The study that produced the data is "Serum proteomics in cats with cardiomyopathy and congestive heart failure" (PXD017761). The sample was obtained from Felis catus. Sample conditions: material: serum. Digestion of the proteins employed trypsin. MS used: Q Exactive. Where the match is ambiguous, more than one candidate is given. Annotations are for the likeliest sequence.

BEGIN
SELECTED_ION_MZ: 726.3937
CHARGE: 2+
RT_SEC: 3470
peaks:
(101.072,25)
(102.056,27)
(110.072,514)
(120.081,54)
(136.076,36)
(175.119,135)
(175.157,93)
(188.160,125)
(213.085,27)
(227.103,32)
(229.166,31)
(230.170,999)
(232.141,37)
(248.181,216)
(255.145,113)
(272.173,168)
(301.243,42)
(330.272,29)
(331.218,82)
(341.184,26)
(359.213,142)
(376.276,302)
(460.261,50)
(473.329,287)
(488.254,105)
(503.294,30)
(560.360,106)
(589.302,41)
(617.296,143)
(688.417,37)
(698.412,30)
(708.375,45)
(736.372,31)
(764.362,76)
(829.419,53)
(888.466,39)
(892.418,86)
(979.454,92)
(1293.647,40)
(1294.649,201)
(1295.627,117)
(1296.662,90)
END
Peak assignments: 376.276 = y1; 473.329 = y2; 560.360 = y3; 688.417 = y4; 359.213 = b1; 488.254 = b2; 617.296 = b3; 764.362 = b4; 892.418 = b5; 979.454 = b6; 331.218 = a1; 460.261 = a2; 589.302 = a3; 736.372 = a4; 101.072 = immonium Q; 102.056 = immonium E; 120.081 = immonium F; 230.170 = intact tag
Candidates: {"(tmt)-EEEFQSPK(tmt)": "near certain, 99%"}
Modified residues: a TMT 6/10/11-plex tag on the N-terminus and a TMT 6/10/11-plex tag on K8 | Calculated mass: 1450.7710 Da | Intensity explained: 54% | Organism: Felis catus